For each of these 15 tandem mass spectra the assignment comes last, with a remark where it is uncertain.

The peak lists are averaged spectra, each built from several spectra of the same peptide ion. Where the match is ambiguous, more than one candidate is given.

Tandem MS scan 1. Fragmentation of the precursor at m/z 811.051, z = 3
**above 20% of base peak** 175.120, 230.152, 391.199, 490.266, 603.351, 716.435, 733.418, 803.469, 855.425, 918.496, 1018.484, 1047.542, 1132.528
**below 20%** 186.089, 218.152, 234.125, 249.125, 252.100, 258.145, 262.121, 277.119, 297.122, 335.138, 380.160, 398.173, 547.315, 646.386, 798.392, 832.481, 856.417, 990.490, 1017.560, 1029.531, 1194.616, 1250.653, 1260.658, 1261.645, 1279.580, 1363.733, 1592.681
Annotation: y1 175.120, y3 391.199, y4 490.266, y5 603.351, y6 716.435, y7 803.469, y8 918.496, y9 1047.542, y10 1194.616, y9-18 1029.531, internal-NF-28 234.125, internal-FE-28 249.125, internal-NF 262.121, internal-FE 277.119, internal-Y(+57.02)N 335.138
Putative IDs:
1) VAFMPWNGY(+57.02)NFEDSILVSER (0.90)
Chemical formula: C111H159N27O33S; Bonds covered: 9 of 19

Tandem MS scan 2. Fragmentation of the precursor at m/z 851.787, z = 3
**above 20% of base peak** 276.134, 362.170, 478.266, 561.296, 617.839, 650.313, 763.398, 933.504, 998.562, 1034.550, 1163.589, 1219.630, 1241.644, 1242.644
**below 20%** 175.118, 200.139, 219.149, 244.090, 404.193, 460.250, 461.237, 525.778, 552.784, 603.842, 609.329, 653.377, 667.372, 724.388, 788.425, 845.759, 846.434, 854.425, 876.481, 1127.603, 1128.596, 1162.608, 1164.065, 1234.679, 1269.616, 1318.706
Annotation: y4 478.266, y6 650.313, y7 763.398, y8 876.481, y9 933.504, y10 1034.550, y12 1162.608, y13 1219.630, y14 1318.706, b2 276.134, b3 404.193, y4-18 460.250, y4-17 461.237, b10-18^2 552.784, b11-18^2 609.329
Putative IDs:
1) FQQAGHK(+58.01)PVALVGGATGLIGDPSFK (0.90)
Chemical formula: C116H181N31O34; Bonds covered: 11 of 24

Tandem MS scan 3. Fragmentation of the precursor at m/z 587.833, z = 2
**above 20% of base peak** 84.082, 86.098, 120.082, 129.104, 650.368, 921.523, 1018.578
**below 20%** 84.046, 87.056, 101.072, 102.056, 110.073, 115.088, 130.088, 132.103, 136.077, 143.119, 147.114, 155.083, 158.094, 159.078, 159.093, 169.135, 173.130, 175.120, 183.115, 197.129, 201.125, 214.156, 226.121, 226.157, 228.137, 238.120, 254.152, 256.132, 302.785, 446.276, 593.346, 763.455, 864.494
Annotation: y1 175.120, y4 446.276, y5 593.346, y6 650.368, y7 763.455, y8 864.494, y9 921.523, y10 1018.578, b2 254.152, y1-17 158.094, a1 129.104, a2 226.157, internal-PG 155.083, internal-GT 159.078, internal-TV-28 173.130, internal-TV-18 183.115, internal-TV 201.125, internal-PGT-18 238.120, internal-PGT 256.132, L/I immonium 86.098, F immonium 120.082
Putative IDs:
1) (+57.02)-VPGTIGFATVR (0.99)
Chemical formula: C53H87N15O15; Bonds covered: 8 of 10

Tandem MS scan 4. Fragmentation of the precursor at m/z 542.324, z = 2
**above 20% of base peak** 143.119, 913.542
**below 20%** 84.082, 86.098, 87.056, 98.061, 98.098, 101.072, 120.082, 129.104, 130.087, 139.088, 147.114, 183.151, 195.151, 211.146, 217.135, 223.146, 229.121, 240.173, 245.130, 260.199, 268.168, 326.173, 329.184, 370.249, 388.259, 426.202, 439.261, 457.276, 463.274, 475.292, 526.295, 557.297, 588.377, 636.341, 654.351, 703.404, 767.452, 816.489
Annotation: y1 147.114, y2 260.199, y3 388.259, y4 475.292, y5 588.377, y6 703.404, y7 816.489, y8 913.542, y8^2 457.276, b2 268.168, y1-18 129.104, y1-17 130.087, y3-18 370.249, a1 143.119, a2 240.173, internal-PI-28 183.151, internal-PI 211.146, internal-ID 229.121, internal-PID 326.173, internal-LSQ 329.184, internal-PIDL 439.261, internal-PIDLS 526.295, internal-PIDLSQ 654.351, K-17 immonium 84.082, L/I immonium 86.098, Q immonium 101.072
Putative IDs:
1) (+57.02)-LPIDLSQLK (0.99)
Chemical formula: C49H86N12O15; Bonds covered: 8 of 8

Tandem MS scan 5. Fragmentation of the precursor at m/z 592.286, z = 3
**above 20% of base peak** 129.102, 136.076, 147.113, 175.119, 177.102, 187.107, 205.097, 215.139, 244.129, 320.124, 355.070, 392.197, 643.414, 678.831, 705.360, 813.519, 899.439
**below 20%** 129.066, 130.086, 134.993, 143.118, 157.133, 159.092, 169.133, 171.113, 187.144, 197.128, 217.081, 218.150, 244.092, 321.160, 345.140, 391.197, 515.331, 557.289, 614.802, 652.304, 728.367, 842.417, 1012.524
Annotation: y1 147.113, y2 218.150, y3 321.160, y4 392.197, y7 705.360, y8 842.417, y9 899.439, y10 1012.524, y11^2 557.289, y12^2 614.802, y14^2 678.831, y15^2 728.367, b2 205.097, b3 320.124, y1-18 129.102, y1-17 130.086, a2 177.102, internal-GA 129.066, internal-LG-28 143.118, internal-LG 171.113, internal-TL-28 187.144, internal-TL-18 197.128, internal-TL 215.139, internal-DT 217.081, internal-GAD 244.092, internal-GADT 345.140
Putative IDs:
1) FGDVGADTLGHIAEACAK (0.99)
Chemical formula: C76H119N21O26S; Bonds covered: 13 of 17

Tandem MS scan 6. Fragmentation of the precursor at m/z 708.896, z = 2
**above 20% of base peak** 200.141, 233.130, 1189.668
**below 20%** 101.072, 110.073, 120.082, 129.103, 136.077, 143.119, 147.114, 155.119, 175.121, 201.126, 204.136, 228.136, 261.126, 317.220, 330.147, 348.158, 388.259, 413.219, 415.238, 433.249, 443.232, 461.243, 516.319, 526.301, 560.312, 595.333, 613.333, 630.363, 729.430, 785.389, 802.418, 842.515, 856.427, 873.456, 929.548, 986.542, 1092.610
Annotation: y1 147.114, y2 204.136, y3 317.220, y4 388.259, y5 516.319, y6 630.363, y7 729.430, y8 842.515, y9 929.548, y10 1092.610, y11 1189.668, y11^2 595.333, b2 228.136, y1-18 129.103, y6-17 613.333, a2 200.141, internal-SI 201.126, internal-PY-28 233.130, internal-PY 261.126, internal-PYS-18 330.147, internal-PYS 348.158, internal-VNQA 413.219, internal-LPYS 461.243, internal-PYSIV 560.312, Q immonium 101.072, Y immonium 136.077
Putative IDs:
1) (+57.02)-GLPYSIVNQALGK (0.99)
Chemical formula: C64H105N17O19; Bonds covered: 11 of 12

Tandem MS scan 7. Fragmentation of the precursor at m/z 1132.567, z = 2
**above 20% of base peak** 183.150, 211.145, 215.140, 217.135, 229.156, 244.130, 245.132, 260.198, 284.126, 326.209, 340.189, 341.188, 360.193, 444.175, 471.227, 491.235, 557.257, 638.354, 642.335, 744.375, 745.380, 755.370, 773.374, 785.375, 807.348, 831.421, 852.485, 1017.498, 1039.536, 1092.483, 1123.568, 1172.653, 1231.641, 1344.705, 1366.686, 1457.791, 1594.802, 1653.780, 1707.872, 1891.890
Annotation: y2 260.198, y11 1172.653, y13 1344.705, y14 1457.791, y15 1594.802, y16 1707.872, y19^2 1039.536, b4 444.175, b5 557.257, b7 807.348, b10 1092.483, p-18^2 1123.568
Putative IDs:
1) ADEQILDIGDASAQELAEILK, carrying a sodium ion in place of a proton (+21.982 Da) at an undetermined site (0.90)

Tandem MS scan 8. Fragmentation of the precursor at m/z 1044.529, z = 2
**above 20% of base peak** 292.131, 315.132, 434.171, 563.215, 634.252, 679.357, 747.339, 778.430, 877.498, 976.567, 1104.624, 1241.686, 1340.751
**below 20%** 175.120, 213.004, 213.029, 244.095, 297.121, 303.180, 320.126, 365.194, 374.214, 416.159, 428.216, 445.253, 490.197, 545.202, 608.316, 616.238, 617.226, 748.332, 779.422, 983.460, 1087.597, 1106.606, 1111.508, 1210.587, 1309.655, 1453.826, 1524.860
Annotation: y1 175.120, y3 303.180, y4 374.214, y5 445.253, y6 608.316, y7 679.357, y8 778.430, y9 877.498, y10 976.567, y11 1104.624, y12 1241.686, y13 1340.751, y14 1453.826, y15 1524.860, b6 748.332, y11-17 1087.597, b5-18 617.226, internal-NE 244.095, internal-NEA-18 297.121, internal-NEA 315.132, internal-VHQ 365.194, internal-NEAL 428.216, y8 iso1 779.422
Putative IDs:
1) (+58.01)-DFNEALVHQVVVAYAAGAR (0.99)
Chemical formula: C93H142N26O29; Bonds covered: 14 of 18

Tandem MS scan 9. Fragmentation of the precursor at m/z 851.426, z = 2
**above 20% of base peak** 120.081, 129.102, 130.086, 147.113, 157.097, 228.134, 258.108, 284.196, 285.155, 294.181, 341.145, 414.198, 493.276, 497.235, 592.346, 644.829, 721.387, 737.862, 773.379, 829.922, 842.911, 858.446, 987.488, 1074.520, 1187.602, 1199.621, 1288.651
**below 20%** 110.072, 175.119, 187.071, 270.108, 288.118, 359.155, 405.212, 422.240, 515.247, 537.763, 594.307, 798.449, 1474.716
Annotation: y1 147.113, y2 294.181, y3 422.240, y4 493.276, y5 592.346, y6 721.387, y7 858.446, y8 987.488, y9 1074.520, y9^2 537.763, y10 1187.602, y10^2 594.307, y11 1288.651, y11^2 644.829, y13 1474.716, y13^2 737.862, y14^2 773.379, b1 157.097, b2 228.134, b3 285.155, b4 414.198, b5 515.247, y1-17 130.086, y3-17 405.212, b5-18 497.235, a1 129.102, p-17^2 842.911, internal-GE 187.071, internal-AGE 258.108, internal-GET-18 270.108, internal-GET 288.118, internal-AGET 359.155, H immonium 110.072, F immonium 120.081
Putative IDs:
1) (+43.01)-LAGETLSEHEVAQFK (0.99)
Chemical formula: C74H116N20O26; Bonds covered: 14 of 14

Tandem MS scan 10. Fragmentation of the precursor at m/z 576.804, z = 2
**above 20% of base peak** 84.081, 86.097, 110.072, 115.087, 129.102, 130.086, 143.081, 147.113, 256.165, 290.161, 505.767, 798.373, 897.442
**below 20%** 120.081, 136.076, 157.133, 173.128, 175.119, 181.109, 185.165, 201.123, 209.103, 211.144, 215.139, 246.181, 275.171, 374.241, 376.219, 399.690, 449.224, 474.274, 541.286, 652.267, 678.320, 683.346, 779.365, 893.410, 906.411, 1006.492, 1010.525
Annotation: y1 147.113, y3 374.241, y5 683.346, y6 798.373, y6^2 399.690, y7 897.442, y7^2 449.224, y8 1010.525, y8^2 505.767, y9^2 541.286, b2 143.081, b3 256.165, b7 779.365, b8 893.410, b9 1006.492, y1-18 129.102, y1-17 130.086, a2 115.087, K-17 immonium 84.081, L/I immonium 86.097, H immonium 110.072
Putative IDs:
1) AALVDH(+57.02)DNIK (0.85)
2) AALVDHD(+57.02)NIK (0.10)
Chemical formula: C49H81N15O17; Bonds covered: 8 of 9

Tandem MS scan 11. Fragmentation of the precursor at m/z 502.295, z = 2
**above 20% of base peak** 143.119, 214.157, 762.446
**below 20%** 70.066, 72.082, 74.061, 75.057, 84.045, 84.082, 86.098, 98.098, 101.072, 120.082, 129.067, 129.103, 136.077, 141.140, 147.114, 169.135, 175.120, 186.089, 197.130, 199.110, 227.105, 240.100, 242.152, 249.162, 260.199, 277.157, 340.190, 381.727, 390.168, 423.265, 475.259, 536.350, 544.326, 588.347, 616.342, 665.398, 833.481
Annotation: y1 147.114, y2 260.199, y3 423.265, y4 536.350, y5 665.398, y6 762.446, y6^2 381.727, y7 833.481, b2 242.152, y1-18 129.103, a1 143.119, a2 214.157, internal-PE-28 199.110, internal-PE 227.105, internal-LY-28 249.162, internal-LY 277.157, internal-PEL 340.190, internal-PELYL 616.342, P immonium 70.066, E-18 immonium 84.045, K-17 immonium 84.082, L/I immonium 86.098, Y immonium 136.077
Putative IDs:
1) (+57.02)-IAPELYLK (0.99)
Chemical formula: C48H78N10O13; Bonds covered: 7 of 7

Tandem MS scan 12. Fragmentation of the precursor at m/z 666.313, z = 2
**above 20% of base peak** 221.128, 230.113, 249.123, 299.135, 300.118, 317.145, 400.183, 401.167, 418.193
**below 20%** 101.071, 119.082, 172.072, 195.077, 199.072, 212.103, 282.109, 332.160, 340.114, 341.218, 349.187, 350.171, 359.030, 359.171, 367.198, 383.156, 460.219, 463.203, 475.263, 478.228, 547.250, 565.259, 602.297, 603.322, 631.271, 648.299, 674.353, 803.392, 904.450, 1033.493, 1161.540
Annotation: y4 475.263, y5 603.322, y6 674.353, y8 904.450, y9 1033.493, y10 1161.540, b2 299.135, b2-17 282.109, a3 400.183, Q immonium 101.071
Putative IDs:
1) (+42.01)-QQETEAQTQAR (0.99)
Chemical formula: C52H86N18O23; Bonds covered: 6 of 10

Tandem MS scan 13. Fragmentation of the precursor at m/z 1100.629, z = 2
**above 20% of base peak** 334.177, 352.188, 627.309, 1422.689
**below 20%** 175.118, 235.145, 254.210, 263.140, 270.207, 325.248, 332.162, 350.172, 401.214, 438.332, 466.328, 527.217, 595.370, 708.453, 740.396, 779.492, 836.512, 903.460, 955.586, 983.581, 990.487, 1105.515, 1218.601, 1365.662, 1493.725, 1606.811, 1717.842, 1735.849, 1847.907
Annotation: y1 175.118, y3 401.214, y5 627.309, y6 740.396, y7 903.460, y8 990.487, y9 1105.515, y10 1218.601, y11 1365.662, y12 1422.689, y13 1493.725, y14 1606.811, y15 1735.849, y15-18 1717.842
Putative IDs:
1) (+238.23)-ILELAGFLDSYIPEPER (0.99)
Chemical formula: C107H170N20O29; Bonds covered: 13 of 16

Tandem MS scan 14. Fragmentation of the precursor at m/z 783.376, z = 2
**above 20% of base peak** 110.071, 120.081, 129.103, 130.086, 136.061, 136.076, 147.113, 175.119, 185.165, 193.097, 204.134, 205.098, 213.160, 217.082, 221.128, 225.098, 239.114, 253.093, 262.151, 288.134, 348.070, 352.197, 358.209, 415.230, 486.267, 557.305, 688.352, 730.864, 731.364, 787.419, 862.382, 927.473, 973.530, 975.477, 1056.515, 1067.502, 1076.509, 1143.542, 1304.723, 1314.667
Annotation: y1 147.113, y2 204.134, y4 358.209, y5 415.230, y6 486.267, y7 557.305, y8 688.352, y9 787.419, y10 975.477, b2 205.098, y1-18 129.103, y1-17 130.086, F immonium 120.081
Putative IDs:
1) FGISEGM(+57.02)VMAAGPGGK (0.40)
2) (+57.02)-FGISEGMVMAAGPGGK (0.30)
3) FGISE(+57.02)GMVMAAGPGGK (0.25)

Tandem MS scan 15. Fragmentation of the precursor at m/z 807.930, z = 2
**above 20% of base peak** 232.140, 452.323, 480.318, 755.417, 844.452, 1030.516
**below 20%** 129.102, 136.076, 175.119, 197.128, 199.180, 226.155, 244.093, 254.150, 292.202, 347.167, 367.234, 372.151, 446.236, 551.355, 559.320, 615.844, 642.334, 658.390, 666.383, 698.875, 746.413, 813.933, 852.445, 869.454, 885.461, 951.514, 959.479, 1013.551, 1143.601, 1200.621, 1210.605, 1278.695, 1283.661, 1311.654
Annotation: y1 175.119, y2 232.140, y3 347.167, y4 446.236, y5 559.320, y6 658.390, y8 844.452, y9 959.479, y10 1030.516, y11 1143.601, y12 1200.621, internal-ADG 244.093
Putative IDs:
1) (+57.02)-LIMGLADGEVLVDGR (0.60)
2) LIM(+57.02)GLADGEVLVDGR (0.40)

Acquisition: Source species: Escherichia coli. Fragmentation method: HCD.